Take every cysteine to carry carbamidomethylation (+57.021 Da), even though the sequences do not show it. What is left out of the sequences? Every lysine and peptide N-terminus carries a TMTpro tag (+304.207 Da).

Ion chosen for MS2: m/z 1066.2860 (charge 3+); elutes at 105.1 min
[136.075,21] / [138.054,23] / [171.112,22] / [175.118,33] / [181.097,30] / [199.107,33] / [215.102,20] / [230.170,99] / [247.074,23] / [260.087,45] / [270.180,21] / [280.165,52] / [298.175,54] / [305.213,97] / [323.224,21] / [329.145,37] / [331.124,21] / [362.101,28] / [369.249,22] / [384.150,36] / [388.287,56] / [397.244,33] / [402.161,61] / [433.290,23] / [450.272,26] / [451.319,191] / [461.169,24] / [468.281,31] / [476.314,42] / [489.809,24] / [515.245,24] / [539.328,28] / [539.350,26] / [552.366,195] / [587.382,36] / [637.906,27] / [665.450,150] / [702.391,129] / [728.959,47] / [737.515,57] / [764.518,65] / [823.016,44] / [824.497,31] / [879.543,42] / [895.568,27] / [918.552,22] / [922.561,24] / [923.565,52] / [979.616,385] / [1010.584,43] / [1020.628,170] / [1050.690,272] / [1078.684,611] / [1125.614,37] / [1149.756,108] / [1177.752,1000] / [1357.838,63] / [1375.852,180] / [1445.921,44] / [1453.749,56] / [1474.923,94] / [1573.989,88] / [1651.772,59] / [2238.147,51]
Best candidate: KQNVVPTVVAVGGDVDMDVLTK
Probability: 99%
Chemical formula: C123[13C]21H245N29[15N]6O42S; Calculated mass: 3195.8359 Da; Bond coverage: 18 of 21; From protein: Collagen alpha-2(VI) chain (Col6a2, Q02788); Protein's organism: Mus musculus
Assignments:
[136.075,21] <n/a> / [138.054,23] <n/a> / [171.112,22] <VA internal> / [175.118,33] <n/a> / [181.097,30] <PT-H2O internal> / [199.107,33] <PT internal> / [215.102,20] <DV internal> / [230.170,99] <n/a> / [247.074,23] <DM internal> / [260.087,45] <n/a> / [270.180,21] <VVA internal> / [280.165,52] <VPT-H2O internal> / [298.175,54] <VPT internal> / [305.213,97] <tag ion> / [323.224,21] <n/a> / [329.145,37] <VGGD internal> / [331.124,21] <n/a> / [362.101,28] <DMD internal> / [369.249,22] <VVAV internal> / [384.150,36] <n/a> / [388.287,56] <n/a> / [397.244,33] <VVPT internal> / [402.161,61] <n/a> / [433.290,23] <b2++> / [450.272,26] <n/a> / [451.319,191] <y1> / [461.169,24] <DVDM internal> / [468.281,31] <PTVVA internal> / [476.314,42] <n/a> / [489.809,24] <n/a> / [515.245,24] <n/a> / [539.328,28] <n/a> / [539.350,26] <n/a> / [552.366,195] <y2> / [587.382,36] <n/a> / [637.906,27] <b6++> / [665.450,150] <y3> / [702.391,129] <n/a> / [728.959,47] <b8-H2O++> / [737.515,57] <b1> / [764.518,65] <y4> / [823.016,44] <b10++> / [824.497,31] <n/a> / [879.543,42] <y5> / [895.568,27] <n/a> / [918.552,22] <n/a> / [922.561,24] <n/a> / [923.565,52] <n/a> / [979.616,385] <b3> / [1010.584,43] <y6> / [1020.628,170] <n/a> / [1050.690,272] <a4> / [1078.684,611] <b4> / [1125.614,37] <y7> / [1149.756,108] <a5> / [1177.752,1000] <b5> / [1357.838,63] <b7-H2O> / [1375.852,180] <b7> / [1445.921,44] <n/a> / [1453.749,56] <y11> / [1474.923,94] <b8> / [1573.989,88] <b9> / [1651.772,59] <n/a> / [2238.147,51] <n/a>

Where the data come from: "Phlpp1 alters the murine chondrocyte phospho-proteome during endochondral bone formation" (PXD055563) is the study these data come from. The sample derives from Mus musculus. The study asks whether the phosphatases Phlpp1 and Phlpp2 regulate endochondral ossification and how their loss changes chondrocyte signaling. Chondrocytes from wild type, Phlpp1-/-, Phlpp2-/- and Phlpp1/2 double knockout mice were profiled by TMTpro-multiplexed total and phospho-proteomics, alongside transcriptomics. Experimental condition: material: chondrocytes; extract: total protein (unenriched); fraction: 11. Proteins were cut into peptides with trypsin. The data come from Orbitrap Fusion Lumos.